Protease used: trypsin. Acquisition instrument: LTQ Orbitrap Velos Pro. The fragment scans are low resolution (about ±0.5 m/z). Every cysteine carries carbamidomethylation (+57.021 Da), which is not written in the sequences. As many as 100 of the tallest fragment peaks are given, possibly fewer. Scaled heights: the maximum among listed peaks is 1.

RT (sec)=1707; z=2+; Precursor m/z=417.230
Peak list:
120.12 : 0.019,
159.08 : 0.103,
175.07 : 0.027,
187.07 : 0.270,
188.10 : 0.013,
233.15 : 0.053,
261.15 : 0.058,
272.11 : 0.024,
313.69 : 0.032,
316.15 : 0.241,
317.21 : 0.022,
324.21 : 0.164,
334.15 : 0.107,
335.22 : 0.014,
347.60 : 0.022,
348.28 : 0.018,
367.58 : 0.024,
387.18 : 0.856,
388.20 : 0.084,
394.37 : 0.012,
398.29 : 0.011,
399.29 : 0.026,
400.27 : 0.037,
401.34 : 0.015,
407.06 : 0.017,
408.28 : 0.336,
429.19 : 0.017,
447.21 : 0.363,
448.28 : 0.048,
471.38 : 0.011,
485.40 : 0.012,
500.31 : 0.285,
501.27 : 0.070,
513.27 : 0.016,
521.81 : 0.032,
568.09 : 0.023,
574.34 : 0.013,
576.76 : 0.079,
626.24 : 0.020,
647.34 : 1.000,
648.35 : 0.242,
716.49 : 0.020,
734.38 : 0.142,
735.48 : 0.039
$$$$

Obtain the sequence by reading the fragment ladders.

The 2+ precursor at m/z 417.230 corresponds to a neutral mass of 832.445 Da.

With water plus a proton (19.018) as the starting point, the y ladder from the C-terminus reads:
y1 175.07: +156.05 = R
y3 387.18: +212.11 = maybe D + P, or L/I + V; order not shown
y4 500.31: +113.13 = L/I
y5 647.34: +147.03 = F
y6 734.38: +87.04 = S
Difference between MH+ and the last y ion: 99.07 = V

The b ions, taken from the N-terminus, build up from a proton (1.007):
b? 187.07: +186.06 = maybe W, or A + D, or E + G, or S + V; order not shown
b? 334.15: +147.08 = F
b? 447.21: +113.06 = L/I
Between the last b ion and the whole peptide (MH+ - H2O): 368.23 = a gap (residues unknown)

That gives VSFL[gap 212.11]R; these steps do not settle the rest. L = Leu or Ile.

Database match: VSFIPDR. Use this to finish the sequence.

Gap 212.11 -> PD (212.080)
The peptide's calculated mass is 832.444 Da.

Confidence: 0.99
Ions assigned:
mz,ion
159.08,a_2+
175.07,y_1+
187.07,b_2+
272.11,y_2-H2O+
316.15,b_3-H2O+
324.21,y_5++
334.15,b_3+
367.58,y_6++
387.18,y_3+
388.20,y_3+ M+1
408.28,prec-H2O++
447.21,b_4+
448.28,b_4+ M+1
500.31,y_4+
501.27,y_4+ M+1
647.34,y_5+
648.35,y_5+ M+1
716.49,y_6-H2O+
734.38,y_6+
735.48,y_6+ M+1